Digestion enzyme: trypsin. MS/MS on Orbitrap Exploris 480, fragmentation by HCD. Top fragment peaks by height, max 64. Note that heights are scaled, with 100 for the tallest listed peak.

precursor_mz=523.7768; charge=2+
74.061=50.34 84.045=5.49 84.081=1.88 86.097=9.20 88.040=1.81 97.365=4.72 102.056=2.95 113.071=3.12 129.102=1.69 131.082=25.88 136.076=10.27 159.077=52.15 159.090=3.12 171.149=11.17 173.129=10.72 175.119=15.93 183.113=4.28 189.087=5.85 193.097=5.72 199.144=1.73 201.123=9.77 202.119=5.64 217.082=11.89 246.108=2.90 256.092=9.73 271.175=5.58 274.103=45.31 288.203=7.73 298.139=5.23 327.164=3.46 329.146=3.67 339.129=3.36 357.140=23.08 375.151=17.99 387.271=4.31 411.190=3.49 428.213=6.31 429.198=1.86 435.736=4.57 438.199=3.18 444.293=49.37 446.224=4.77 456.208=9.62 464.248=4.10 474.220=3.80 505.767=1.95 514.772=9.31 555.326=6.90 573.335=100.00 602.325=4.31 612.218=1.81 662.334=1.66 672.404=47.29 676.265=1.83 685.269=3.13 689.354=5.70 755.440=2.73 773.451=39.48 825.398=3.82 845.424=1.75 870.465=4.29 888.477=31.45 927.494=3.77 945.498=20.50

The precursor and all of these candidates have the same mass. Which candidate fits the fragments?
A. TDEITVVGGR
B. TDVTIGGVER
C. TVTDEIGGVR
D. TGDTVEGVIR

D fits best.

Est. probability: 0.99
Peak labels:
175.12,y1
288.20,y2
387.27,y3
444.29,y4
573.34,y5
672.40,y6
773.45,y7
888.48,y8
945.50,y9
159.08,b2
274.10,b3
375.15,b4
474.22,b5
271.18,y2-NH3
555.33,y5-H2O
755.44,y7-H2O
870.47,y8-H2O
435.74,y8-H2O(2+)
927.49,y9-H2O
464.25,y9-H2O(2+)
256.09,b3-H2O
357.14,b4-H2O
456.21,b5-H2O
74.06,a1
131.08,a2
246.11,a3
446.22,a5
514.77,prec-H2O(2+)
173.13,int(TV-CO)
183.11,int(TV-H2O)
189.09,int(DT-CO)
201.12,int(TV)
217.08,int(DT)
84.05,Imm-E-H2O
86.10,Imm-L/I
88.04,Imm-D
102.06,Imm-E